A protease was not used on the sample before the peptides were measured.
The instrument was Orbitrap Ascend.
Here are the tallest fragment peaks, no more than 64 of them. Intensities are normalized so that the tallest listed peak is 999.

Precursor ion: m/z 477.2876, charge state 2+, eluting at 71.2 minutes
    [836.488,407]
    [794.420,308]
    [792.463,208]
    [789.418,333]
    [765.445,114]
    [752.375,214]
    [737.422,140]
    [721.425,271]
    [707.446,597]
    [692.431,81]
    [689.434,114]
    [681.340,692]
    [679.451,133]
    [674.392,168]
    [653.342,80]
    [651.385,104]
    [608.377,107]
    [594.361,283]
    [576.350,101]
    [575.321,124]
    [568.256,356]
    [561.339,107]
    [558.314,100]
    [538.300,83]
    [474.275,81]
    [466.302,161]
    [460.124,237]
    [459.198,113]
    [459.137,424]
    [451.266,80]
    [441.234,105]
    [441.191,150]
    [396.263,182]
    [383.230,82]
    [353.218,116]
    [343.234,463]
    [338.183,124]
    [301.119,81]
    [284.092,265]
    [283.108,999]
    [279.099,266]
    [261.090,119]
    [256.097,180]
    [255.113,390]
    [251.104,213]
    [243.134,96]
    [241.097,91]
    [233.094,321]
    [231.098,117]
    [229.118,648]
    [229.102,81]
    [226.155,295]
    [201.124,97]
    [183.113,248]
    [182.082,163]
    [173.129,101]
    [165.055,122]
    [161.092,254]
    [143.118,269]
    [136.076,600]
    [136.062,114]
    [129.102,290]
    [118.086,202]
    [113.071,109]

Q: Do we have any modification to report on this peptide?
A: Nope.

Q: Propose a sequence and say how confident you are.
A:
1. APKVPTLEV (near certain, 99%)

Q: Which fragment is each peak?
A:
y1 118.086
y2-H2O 229.118
b4 396.263
y5 558.314
b6-H2O 576.350
b6 594.361
a7 679.451
b7-H2O 689.434
b7 707.446
b8 836.488

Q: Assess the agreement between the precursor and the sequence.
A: m/z (calc) = 477.2869; error = +1.4 ppm.

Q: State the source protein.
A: Metalloprotease TIKI1 (TRABD2A, Q86V40), residues 378 to 386.

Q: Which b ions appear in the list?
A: b4, b6, b7 and b8.

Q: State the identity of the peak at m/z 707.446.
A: Assignment for m/z 707.446: b7, i.e. the first 7 residues (APKVPTL), charge 1+.